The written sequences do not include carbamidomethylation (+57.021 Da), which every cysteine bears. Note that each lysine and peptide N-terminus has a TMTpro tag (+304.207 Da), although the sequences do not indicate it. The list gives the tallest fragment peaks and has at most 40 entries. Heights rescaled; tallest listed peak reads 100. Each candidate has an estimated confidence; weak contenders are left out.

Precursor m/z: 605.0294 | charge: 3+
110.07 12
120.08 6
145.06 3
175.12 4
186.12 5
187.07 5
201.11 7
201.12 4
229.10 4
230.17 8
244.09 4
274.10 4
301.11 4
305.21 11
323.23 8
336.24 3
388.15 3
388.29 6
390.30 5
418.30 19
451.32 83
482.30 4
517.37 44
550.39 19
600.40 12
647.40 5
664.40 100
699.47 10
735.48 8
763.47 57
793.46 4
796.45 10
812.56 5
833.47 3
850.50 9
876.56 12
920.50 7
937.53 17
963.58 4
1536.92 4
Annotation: 451.32 (y1), 550.39 (y2), 850.50 (y5), 937.53 (y6), 418.30 (b1), 517.37 (b2), 664.40 (b3), 763.47 (b4), 876.56 (b5), 963.58 (b6), 647.40 (y3-NH3), 833.47 (y5-NH3), 920.50 (y6-NH3), 600.40 (b3-CH4SO), 699.47 (b4-CH4SO), 812.56 (b5-CH4SO), 390.30 (a1), 735.48 (a4), 145.06 (internal-SG), 187.07 (internal-GE), 201.12 (internal-LS), 244.09 (internal-EN), 274.10 (internal-SGE), 301.11 (internal-GEN), 388.15 (internal-SGEN), 305.21 (cleaved tag)
Leading candidate: LVM(ox)VLSGENVK
Confidence: 99%
Modified residues: oxidation on M3 | Calculated monoisotopic mass: 1812.0676 Da | Intensity explained: 84% | Bonds covered: 8 of 10 | Protein: NADH dehydrogenase [ubiquinone] iron-sulfur protein 2, mitochondrial (NDUFS2, A0A9F2KV97) | Position in protein: 92-102

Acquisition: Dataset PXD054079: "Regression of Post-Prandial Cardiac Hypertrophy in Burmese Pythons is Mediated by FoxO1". The biological source of the sample is Python bivittatus. Sample details: material: heart ventricle tissue; mixed: pooled feeding timepoints (TMT multiplex). The digesting enzyme was trypsin. Analysis was carried out on Q Exactive HF-X. These are deconvoluted peaks, so an ion of higher charge, the precursor included, can appear at its 1+ m/z.